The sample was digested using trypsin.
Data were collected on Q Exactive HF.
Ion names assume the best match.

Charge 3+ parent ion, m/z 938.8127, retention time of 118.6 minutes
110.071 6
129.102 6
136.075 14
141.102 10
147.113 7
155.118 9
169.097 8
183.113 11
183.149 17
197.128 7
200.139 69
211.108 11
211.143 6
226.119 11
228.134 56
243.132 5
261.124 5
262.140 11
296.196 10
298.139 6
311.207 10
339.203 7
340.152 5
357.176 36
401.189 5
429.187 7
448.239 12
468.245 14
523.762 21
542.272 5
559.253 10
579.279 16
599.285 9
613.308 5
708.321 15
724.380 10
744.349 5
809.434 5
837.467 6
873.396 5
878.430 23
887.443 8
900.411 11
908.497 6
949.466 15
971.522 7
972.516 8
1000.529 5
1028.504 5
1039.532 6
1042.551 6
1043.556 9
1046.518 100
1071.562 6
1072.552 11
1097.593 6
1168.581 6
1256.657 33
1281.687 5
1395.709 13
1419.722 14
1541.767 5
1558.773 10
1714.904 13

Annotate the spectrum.
147.11: y1 +K, 262.14: y2 +D, 448.24: y4 +SV, 579.28: y5 +M, 708.32: y6 +E, 878.43: y8 +GI, 949.47: y9 +A, 1046.52: y10 +P, 523.76: y10(2+), 1256.66: y12 +PI, 1419.72: y13 +Y, 809.43: y15(2+) +VV, 1714.90: y16 +P, 228.13: b2 +NL, 357.18: b3 +E, 559.25: b5 +MA, 599.29: b11(2+), 1395.71: b13 +VV, 1558.77: b14 +Y, 129.10: y1-18, 1028.50: y10-18, 211.11: b2-17, 340.15: b3-17, 200.14: a2, 141.10: int(PA-28), 169.10: int(PA), 183.15: int(PI-28), 197.13: int(PV), 211.14: int(PI), 226.12: int(PAG), 243.13: int(LE), 261.12: int(YP), 296.20: int(PVV), 339.20: int(IPAG), 429.19: int(GFSH), 468.25: int(PAGIE), 110.07: imm(H), 136.08: imm(Y)

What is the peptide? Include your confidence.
{"NLEMALGFSHPVVYPIPAGIEMSVDK": "99%"}

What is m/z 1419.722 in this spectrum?
The ion y13 gives the peak at m/z 1419.722; it corresponds to the last 13 residues (YPIPAGIEMSVDK), charge 1+.

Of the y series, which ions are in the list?
y1, y2, y4, y5, y6, y8, y9, y10, y12, y13, y15 and y16.

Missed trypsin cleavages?
No missed sites.